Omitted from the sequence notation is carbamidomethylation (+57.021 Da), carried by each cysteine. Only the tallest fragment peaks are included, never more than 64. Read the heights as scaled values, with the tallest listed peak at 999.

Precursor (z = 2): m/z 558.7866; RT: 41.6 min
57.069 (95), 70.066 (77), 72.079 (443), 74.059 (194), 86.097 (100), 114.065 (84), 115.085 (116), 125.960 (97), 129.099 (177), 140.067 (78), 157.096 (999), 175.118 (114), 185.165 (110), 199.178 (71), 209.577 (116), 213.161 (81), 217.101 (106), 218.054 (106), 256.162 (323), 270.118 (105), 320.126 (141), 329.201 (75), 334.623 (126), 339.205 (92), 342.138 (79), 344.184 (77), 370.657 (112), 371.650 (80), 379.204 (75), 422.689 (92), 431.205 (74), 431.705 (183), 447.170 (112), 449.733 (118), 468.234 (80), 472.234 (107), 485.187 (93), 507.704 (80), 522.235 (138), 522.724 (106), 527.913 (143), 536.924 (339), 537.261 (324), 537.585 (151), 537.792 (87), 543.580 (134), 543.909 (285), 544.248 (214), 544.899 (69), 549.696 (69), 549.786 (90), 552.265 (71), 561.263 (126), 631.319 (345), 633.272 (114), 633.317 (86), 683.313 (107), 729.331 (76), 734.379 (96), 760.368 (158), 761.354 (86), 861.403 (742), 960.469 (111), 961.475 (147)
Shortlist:
1) [Carbamyl]-LVTENENVR (confidence 0.85)
2) something else (confidence 0.15)
Molecular formula: C45H77N15O18 | Calculated monoisotopic mass: 1115.5571 Da | Mass error: +1.4 ppm | Intensity explained: 38% | Bonds covered: 5 of 8 | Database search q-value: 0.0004 | Organism: Haloferax mediterranei | Neutral mass: 1115.559 Da
Peak identities:
Imm-V	72.08
Imm-T	74.06
Imm-L/I	86.10
b1	157.10
y1	175.12
b2	256.16
b3-H2O	339.21
y7-NH3++	422.69
y7++	431.21
y5	631.32
b6	729.33
y7	861.40
y8	960.47

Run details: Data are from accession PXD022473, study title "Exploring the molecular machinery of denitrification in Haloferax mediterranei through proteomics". The sample comes from Haloferax mediterranei ATCC 33500. Sample conditions: strain: R-4 (ATCC 33500); material: membrane fraction (detergent micelles); genotype: wild type; treatment: anaerobic with 50 mM nitrate (denitrifying); time: 6 days anaerobic incubation; medium: 20% salt water with 0.5% yeast extract; extract: Triton X-100 solubilised membrane proteins; method: reversed-phase peptide LC, positive ESI QTOF, Auto MS/MS. Protease for the digest: trypsin. Method used for fragmentation: CID.